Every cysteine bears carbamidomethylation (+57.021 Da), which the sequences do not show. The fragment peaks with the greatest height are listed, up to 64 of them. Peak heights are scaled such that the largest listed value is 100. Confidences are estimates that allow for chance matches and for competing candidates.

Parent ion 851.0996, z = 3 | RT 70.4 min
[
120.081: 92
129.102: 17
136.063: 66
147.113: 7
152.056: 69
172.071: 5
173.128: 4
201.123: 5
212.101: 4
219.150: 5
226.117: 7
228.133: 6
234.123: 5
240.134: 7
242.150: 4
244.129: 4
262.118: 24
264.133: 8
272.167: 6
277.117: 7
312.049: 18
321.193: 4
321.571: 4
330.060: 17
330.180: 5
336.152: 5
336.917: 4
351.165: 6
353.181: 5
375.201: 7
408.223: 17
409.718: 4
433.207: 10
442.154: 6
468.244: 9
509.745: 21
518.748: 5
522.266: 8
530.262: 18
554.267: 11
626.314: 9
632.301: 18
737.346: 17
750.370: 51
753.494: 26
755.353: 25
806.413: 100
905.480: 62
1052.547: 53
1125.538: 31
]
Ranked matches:
1. [Gln->pyro-Glu]-QKVEGTEPTTAFNLFVGNLNFNK: secure, 99%
PTMs: cyclisation to pyroglutamate on the N-terminus
Share of listed intensity explained: 64%
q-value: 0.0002
Protein's organism: Homo sapiens
Neutral mass: 2550.277 Da
Marked peaks: 120.081 (immonium F), 129.102 (y(1)-H2O), 147.113 (y(1)), 172.071 (internal-GN), 228.133 (internal-NL), 234.123 (internal-FN-CO), 240.134 (b(2)), 244.129 (y(2)-NH3), 262.118 (internal-FN), 321.193 (b(3)-H2O), 375.201 (y(6)^2), 408.223 (y(3)), 468.244 (b(4)), 518.748 (b(10)-H2O^2), 522.266 (y(4)), 554.267 (b(11)-H2O^2), 626.314 (b(6)), 632.301 (internal-PTTAFN), 737.346 (b(7)-H2O), 750.370 (b(14)^2), 755.353 (b(7)), 806.413 (y(7)), 905.480 (y(8)), 1052.547 (y(9)), 1125.538 (b(11))

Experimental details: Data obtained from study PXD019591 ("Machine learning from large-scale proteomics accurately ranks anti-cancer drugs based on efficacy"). Organism: Homo sapiens. Recorded for this sample: material: cancer cell line. Peptides were produced with trypsin as the protease. These spectra were measured on Q Exactive Plus.